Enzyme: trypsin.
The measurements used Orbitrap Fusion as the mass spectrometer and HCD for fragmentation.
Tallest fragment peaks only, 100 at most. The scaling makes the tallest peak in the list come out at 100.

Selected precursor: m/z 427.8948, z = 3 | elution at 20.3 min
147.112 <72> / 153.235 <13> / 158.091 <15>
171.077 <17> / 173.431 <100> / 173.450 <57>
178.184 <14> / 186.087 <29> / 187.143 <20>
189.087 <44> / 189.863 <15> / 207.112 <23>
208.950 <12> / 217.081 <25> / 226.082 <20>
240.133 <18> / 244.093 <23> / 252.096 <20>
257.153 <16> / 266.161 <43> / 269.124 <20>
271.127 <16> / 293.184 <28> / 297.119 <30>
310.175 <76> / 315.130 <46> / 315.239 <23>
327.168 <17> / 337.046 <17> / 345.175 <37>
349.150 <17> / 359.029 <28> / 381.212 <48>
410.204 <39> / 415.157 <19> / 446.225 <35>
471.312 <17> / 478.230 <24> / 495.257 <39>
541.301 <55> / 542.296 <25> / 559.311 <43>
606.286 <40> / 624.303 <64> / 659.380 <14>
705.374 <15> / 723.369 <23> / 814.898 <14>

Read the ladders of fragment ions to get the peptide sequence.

Precursor record: m/z 427.8948 | charge 3+ | neutral mass 1280.663 Da.

From the C-terminus, the y series, with water plus one proton (19.018) as its origin:
y1 147.112: +128.094 = K
y2 310.175: +163.063 = Y
y3 381.212: +71.037 = A
y4 495.257: +114.045 = N
y5 624.303: +129.046 = E
y6 723.369: +99.066 = V
Spacing between the final y ion and MH+: 558.30 = a stretch of undetermined residues

b ions, from the N-terminus, starting at a proton (1.007):
b2 217.081: +216.074 = a gap (could be C + L/I, or D + T, or E + S, in either order)
b3 345.175: +128.094 = K
b4 446.225: +101.050 = T
b5 559.311: +113.086 = L/I

Putting the steps together: [gap 216.074]KTLVENAYK. This is not a full sequence. L stands for leucine or isoleucine, which have the same mass.

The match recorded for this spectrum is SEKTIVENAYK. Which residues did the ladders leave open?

SE weighs 216.075, for the gap of 216.074.
Calculated mass 1280.661 Da; observed 1280.663 Da.

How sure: 0.99
Fragment matches:
* 147.112 = y1
* 310.175 = y2
* 381.212 = y3
* 495.257 = y4
* 624.303 = y5
* 723.369 = y6
* 217.081 = b2
* 345.175 = b3
* 446.225 = b4
* 559.311 = b5
* 478.230 = y4-NH3
* 606.286 = y5-H2O
* 327.168 = b3-H2O
* 541.301 = b5-H2O
* 189.087 = a2
* 158.091 = int NA-CO
* 186.087 = int NA
* 226.082 = int EN-H2O
* 244.093 = int EN
* 297.119 = int ENA-H2O
* 315.130 = int ENA
* 349.150 = int NAY